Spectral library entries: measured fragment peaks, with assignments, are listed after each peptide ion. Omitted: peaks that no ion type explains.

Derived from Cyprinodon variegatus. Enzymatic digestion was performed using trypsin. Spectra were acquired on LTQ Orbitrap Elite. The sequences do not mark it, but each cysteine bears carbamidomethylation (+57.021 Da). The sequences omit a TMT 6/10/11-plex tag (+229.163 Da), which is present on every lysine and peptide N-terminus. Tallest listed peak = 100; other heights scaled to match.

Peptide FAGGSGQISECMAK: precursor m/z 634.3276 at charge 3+
[
101.071,8 Q immonium
133.043,22 C(cam) immonium
186.087,9 int. GQ
230.171,100 cleaved tag
349.244,11 a1
376.276,64 y1
377.239,23 b1
447.313,92 y2
448.276,25 b2
505.297,23 b3
562.318,39 b4
578.353,48 y3
621.354,22 a5
631.342,32 b5-H2O
649.350,51 b5
688.361,20 b6-H2O
706.373,58 b6
738.384,30 y4
806.435,57 a7
816.419,8 b7-H2O
834.430,93 b7
867.426,15 y5
947.516,10 b8
954.456,13 y6
]
Est. probability: 99%

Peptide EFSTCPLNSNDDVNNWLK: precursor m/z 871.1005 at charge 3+
[
133.043,21 C(cam) immonium
159.092,11 W immonium
183.149,17 int. PL-CO
202.082,10 int. NS
211.144,6 int. PL
229.094,8 int. NN
230.170,39 cleaved tag
325.187,8 int. PLN
359.212,21 b1
376.276,64 y1
489.360,64 y2
506.281,22 b2
565.316,7 a3
575.304,7 b3-H2O
593.313,33 b3
666.366,11 a4
675.439,29 y3
676.351,25 b4-H2O
694.359,52 b4
789.480,13 y4
826.395,68 a5
836.378,13 b5-H2O
854.392,100 b5
886.493,7 y5-NH3
903.524,22 y5
1036.526,9 a7
1064.523,20 b7
1178.560,12 b8
]
Est. probability: 99%

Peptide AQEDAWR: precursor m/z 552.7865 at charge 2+
[
101.071,10 Q immonium
112.087,10 R-NH3 immonium
158.092,18 y1-NH3
159.092,76 W immonium
175.119,78 y1
230.170,50 cleaved tag
273.213,14 a1
301.208,19 b1
344.172,18 y2-NH3
361.199,9 y2
429.266,17 b2
432.236,60 y3
547.262,11 y4
558.309,15 b3
673.336,100 b4
716.378,11 a5
744.373,26 b5
804.362,9 y6
1104.563,43 p
]
Est. probability: 99%